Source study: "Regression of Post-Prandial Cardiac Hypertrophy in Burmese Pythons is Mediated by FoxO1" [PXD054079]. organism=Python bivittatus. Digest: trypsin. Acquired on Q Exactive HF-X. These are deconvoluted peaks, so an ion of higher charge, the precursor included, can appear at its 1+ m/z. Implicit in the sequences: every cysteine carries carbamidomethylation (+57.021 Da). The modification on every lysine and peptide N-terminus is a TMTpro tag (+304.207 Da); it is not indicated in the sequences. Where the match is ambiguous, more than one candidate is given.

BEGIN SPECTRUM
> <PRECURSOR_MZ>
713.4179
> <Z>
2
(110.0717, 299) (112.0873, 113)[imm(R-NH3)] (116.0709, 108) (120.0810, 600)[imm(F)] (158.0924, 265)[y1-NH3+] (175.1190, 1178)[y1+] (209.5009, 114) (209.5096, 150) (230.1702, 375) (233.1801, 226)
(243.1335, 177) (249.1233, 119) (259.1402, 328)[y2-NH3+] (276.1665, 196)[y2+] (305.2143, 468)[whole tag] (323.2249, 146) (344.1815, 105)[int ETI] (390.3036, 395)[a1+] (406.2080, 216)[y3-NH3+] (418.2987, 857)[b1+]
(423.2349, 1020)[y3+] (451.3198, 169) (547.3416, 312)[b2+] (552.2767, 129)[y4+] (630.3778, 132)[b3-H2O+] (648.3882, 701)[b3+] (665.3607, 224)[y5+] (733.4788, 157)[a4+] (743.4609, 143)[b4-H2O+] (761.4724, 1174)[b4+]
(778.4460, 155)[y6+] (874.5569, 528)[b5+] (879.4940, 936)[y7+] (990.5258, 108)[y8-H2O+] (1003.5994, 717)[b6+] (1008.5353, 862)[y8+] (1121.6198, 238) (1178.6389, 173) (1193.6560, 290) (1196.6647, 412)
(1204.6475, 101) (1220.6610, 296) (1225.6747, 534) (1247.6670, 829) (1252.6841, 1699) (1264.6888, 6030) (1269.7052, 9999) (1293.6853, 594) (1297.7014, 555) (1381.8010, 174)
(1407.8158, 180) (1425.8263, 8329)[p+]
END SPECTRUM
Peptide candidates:
1) IETILEFTR: 99%
Precursor mass error: +0.9 ppm; Explained intensity: 46%; Backbone bonds with an ion: 8 of 8; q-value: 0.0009; From protein: Protein FAM45A (FAM45A, A0A9F2KWC0); Position in protein: 187-195; Organism: Python bivittatus; Neutral mass: 1424.821 Da